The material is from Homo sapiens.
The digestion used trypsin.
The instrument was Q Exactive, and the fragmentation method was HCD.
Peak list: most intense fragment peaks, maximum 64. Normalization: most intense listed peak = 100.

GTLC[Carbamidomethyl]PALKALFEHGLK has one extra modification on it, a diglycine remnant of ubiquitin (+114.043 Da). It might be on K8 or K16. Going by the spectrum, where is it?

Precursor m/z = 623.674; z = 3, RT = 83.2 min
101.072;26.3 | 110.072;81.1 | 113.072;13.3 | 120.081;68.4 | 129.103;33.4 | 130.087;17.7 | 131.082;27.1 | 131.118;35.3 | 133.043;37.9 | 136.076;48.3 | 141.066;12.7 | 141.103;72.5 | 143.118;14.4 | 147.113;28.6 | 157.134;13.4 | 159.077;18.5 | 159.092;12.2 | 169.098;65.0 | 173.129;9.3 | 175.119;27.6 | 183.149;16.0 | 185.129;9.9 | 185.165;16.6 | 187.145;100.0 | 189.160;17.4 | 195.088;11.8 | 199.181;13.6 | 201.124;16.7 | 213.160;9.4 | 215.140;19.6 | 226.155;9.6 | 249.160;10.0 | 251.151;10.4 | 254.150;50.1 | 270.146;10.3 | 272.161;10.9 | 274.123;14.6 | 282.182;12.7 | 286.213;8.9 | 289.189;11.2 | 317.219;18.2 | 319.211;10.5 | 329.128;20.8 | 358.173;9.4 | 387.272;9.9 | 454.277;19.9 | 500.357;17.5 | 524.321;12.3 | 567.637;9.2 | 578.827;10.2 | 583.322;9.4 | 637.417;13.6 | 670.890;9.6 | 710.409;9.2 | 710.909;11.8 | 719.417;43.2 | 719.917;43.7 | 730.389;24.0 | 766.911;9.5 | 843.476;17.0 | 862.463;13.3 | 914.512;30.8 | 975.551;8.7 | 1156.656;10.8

Take y1 at 147.113, y6 at 730.389 and y8 at 914.512: this evidence fits K8 and not K16. The site is K8: GTLC[Carbamidomethyl]PALK[GG]ALFEHGLK.

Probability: 99%
Peaks accounted for:
110.072,imm. H
120.081,imm. F
129.103,y1-H2O
130.087,y1-NH3
131.082,a2
133.043,imm. C(cam)
141.066,b2-H2O
147.113,y1
159.077,b2
254.150,b3-H2O
272.161,b3
282.182,internal PAL
317.219,y3
329.128,internal C[Carbamidomethyl]PA
454.277,y4
524.321,internal PALK[GG]
578.827,y9++
583.322,y5
670.890,y11++
710.409,y12-H2O++
710.909,y12-NH3++
719.417,y12++
719.917,y12++ M+1
730.389,y6
843.476,y7
914.512,y8
1156.656,y9